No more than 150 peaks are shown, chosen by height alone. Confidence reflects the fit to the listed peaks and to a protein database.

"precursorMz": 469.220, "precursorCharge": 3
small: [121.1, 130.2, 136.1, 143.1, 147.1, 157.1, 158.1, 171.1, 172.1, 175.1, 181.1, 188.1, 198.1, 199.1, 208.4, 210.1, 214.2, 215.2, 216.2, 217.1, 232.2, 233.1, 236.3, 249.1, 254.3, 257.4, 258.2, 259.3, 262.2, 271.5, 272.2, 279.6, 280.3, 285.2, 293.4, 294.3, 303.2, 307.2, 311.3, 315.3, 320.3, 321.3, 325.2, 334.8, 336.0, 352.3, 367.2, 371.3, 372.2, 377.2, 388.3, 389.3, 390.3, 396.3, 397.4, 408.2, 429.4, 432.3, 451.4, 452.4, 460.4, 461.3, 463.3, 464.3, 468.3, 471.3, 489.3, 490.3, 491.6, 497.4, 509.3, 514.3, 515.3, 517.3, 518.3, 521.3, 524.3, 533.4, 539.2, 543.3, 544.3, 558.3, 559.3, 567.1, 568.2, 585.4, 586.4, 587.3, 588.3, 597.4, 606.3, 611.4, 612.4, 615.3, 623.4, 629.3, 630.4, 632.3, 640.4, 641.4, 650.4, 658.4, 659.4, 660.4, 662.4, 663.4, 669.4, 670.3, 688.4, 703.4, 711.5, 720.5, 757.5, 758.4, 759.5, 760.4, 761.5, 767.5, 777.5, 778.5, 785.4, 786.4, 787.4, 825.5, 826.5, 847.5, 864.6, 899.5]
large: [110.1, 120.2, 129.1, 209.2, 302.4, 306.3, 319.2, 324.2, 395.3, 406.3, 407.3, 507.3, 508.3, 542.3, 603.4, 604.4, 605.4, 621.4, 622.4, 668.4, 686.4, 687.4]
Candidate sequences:
1) HADAFSGVNTSSGR, very high, 99%
PTMs: none
Chemical formula: C57H88N20O22
Backbone bonds with an ion: 12 of 13
From protein: Uncharacterized protein (TGME49_315510, A0A125YVR2)
Neutral mass: 1404.638 Da
Order not shown by the fragments: H1-A2
Assigned peaks:
110.1 H immonium
120.2 F immonium
175.1 y1
209.2 b2
232.2 y2
319.2 y3
324.2 b3
334.8 b7-H2O^2
395.3 b4
396.3 b4 iso1
406.3 y4
407.3 y4 iso1
507.3 y5
508.3 y5 iso1
514.3 a5
542.3 b5
543.3 b5 iso1
603.4 y6-H2O
604.4 y6-NH3
605.4 y6-NH3 iso1
611.4 b6-H2O
612.4 b6-H2O iso1
621.4 y6
622.4 y6 iso1
629.3 b6
630.4 b6 iso1
668.4 b7-H2O
669.4 b7-H2O iso1
686.4 b7
687.4 b7 iso1
720.5 y7
760.4 y8-NH3
761.5 y8-NH3 iso1
777.5 y8
778.5 y8 iso1
785.4 b8
786.4 b8 iso1
864.6 y9
899.5 b9

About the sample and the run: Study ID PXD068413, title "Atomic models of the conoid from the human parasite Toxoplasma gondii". This one is from Toxoplasma gondii. Enzymatic digestion was performed using trypsin. Mass spectrometer used: Orbitrap Eclipse. MS2 resolution: low (0.5 m/z tolerance).